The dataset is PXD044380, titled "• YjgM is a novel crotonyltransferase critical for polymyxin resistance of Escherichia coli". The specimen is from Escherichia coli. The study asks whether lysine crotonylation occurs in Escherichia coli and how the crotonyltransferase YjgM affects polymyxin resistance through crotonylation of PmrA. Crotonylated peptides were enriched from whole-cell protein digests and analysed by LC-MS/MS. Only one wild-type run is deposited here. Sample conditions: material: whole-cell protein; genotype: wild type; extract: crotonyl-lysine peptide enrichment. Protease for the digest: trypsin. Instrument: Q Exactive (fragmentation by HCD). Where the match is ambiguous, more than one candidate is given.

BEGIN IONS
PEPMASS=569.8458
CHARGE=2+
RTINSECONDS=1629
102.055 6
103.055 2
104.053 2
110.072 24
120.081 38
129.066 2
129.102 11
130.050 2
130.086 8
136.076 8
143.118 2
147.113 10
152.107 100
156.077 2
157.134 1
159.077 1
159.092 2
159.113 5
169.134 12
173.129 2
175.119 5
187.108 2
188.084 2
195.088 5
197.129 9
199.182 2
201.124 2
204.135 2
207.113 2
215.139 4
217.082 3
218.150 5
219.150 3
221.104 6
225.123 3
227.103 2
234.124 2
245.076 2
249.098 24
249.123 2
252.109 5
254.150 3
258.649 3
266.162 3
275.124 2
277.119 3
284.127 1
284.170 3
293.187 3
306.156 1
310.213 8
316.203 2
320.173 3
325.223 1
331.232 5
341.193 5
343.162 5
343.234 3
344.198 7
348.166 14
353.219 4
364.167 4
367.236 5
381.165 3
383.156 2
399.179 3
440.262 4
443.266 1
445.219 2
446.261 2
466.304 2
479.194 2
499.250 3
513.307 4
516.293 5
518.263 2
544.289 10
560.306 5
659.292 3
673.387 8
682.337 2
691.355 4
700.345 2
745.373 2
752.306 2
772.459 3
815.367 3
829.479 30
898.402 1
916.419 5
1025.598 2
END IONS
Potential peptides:
1. LK(cr)GVLNDLAK (99%)
Modifications: crotonylation on K2 | Chemical formula: C52H91N13O15 | Calculated monoisotopic mass: 1137.6758 Da | Error: +1.1 ppm | Protein: Chaperone protein ClpB (clpB, P63285) | Position in protein: 259-268 | Order taken from the database: none
Identified fragments: y8 at 829.479; y1-H2O at 129.102; y1 at 147.113; b2 at 310.213; y6 at 673.387; y1-NH3 at 130.086; b3 at 367.236; y5 at 560.306; y2 at 218.150; y3 at 331.232; y9++ at 513.307; y7 at 772.459; b2-NH3 at 293.187; y4 at 446.261; y9 at 1025.598; b4 at 466.304; y2-NH3 at 201.124